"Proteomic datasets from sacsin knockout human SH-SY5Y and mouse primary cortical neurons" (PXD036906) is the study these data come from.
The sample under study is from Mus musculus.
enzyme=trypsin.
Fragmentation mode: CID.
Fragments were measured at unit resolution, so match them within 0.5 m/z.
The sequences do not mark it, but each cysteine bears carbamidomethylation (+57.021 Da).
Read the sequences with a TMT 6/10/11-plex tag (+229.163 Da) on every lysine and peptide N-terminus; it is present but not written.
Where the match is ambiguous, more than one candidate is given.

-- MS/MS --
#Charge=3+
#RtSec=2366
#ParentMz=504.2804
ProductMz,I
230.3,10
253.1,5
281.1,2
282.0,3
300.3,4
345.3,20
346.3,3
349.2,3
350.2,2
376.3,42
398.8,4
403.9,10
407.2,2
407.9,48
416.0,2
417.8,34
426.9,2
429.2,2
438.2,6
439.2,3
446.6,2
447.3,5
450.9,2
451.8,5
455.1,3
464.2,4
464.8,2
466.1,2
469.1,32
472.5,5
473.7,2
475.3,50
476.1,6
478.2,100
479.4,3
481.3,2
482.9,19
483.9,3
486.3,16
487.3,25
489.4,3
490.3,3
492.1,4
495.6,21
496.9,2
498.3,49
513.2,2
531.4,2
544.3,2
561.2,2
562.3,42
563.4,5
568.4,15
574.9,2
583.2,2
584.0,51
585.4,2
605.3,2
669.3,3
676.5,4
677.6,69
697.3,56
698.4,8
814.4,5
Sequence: DPAALHDGEK (almost certain, 99%)
Mods: only the fixed ones; Monoisotopic mass: 1509.8193 Da; Intensity explained: 54%; Stretches of unproven order: P2-A3, A4-L5, G8-E9
Annotated peaks:
- 345.3: b1
- 349.2: b5(2+)
- 376.3: y1
- 407.9: y5(2+)
- 417.8: b6(2+)
- 475.3: b7(2+)
- 487.3: y2-H2O
- 498.3: precursor-H2O(3+)
- 513.2: b3
- 544.3: y3-H2O
- 562.3: y3
- 563.4: y3 iso1
- 568.4: b9(2+)
- 584.0: y9(2+)
- 697.3: b5
- 698.4: b5 iso1
- 814.4: y5